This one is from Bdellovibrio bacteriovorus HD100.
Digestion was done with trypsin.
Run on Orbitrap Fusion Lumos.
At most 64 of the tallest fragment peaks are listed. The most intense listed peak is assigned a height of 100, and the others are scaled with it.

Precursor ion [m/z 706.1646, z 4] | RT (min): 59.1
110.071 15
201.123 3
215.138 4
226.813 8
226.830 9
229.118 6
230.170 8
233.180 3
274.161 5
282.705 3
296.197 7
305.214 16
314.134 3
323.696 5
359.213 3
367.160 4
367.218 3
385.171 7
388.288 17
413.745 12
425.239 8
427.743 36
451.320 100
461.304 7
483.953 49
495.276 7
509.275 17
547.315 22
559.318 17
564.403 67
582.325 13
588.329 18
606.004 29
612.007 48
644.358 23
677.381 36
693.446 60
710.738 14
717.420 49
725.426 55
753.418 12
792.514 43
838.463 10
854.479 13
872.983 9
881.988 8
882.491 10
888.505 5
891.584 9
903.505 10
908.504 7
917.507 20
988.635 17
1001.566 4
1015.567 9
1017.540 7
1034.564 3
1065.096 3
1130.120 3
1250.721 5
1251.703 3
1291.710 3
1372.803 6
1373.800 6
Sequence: [TMTpro]-NQVAHYK[TMTpro]PESAPVVEIK[TMTpro], 99%
PTMs: a TMTpro tag on the N-terminus, a TMTpro tag on K7 and a TMTpro tag on K17; Chemical formula: C110[13C]21H212N26[15N]6O35; Precursor mass error: -0.9 ppm; Explained intensity: 81%; Protein's organism: Bdellovibrio bacteriovorus; Neutral mass: 2820.629 Da; Residues whose order the peaks leave open: N1-Q2, V3-A4, P8-E9
Annotated peaks: y1 at 451.320, y2 at 564.403, y2++ at 282.705, y3 at 693.446, y4 at 792.514, y5 at 891.584, y6 at 988.635, y10 at 1372.803, b2 at 547.315, b4 at 717.420, b5 at 854.479, b5++ at 427.743, b6 at 1017.540, b6++ at 509.275, b7++ at 725.426, b7+++ at 483.953, b9+++ at 559.318, b10++ at 881.988, b10+++ at 588.329, b11++ at 917.507, b11+++ at 612.007, b12+++ at 644.358, b13++ at 1015.567, b13+++ at 677.381, b14++ at 1065.096, b15+++ at 753.418, b10-H2O++ at 872.983, b11-H2O++ at 908.504, internal-VE-CO at 201.123, internal-VE at 229.118, internal-PVV at 296.197, internal-PES at 314.134, internal-PESA at 385.171, internal-PVVE at 425.239, imm H at 110.071, intact tag at 305.214, b10++ iso1 at 882.491, y10 iso1 at 1373.800